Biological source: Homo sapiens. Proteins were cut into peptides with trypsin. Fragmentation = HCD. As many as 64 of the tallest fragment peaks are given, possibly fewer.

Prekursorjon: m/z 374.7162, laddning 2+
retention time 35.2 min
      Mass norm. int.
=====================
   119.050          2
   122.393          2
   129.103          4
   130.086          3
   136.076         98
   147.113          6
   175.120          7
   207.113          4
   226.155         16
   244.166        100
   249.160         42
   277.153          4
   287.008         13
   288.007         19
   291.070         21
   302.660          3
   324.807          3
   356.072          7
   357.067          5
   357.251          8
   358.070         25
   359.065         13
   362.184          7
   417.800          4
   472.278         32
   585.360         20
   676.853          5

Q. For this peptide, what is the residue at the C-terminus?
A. K, lysine.

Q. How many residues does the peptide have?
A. Residues: 6.

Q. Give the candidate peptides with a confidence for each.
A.
* YLDIPK: 0.95

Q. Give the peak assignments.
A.
129.103: y_1-H2O+
130.086: y_1-NH3+
136.076: Imm-Y
147.113: y_1+
226.155: y_2-H2O+
244.166: y_2+
249.160: a_2+
277.153: b_2+
357.251: y_3+
472.278: y_4+
585.360: y_5+

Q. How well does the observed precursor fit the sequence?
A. The deviation from the calculated m/z of 374.7156 is +1.5 ppm.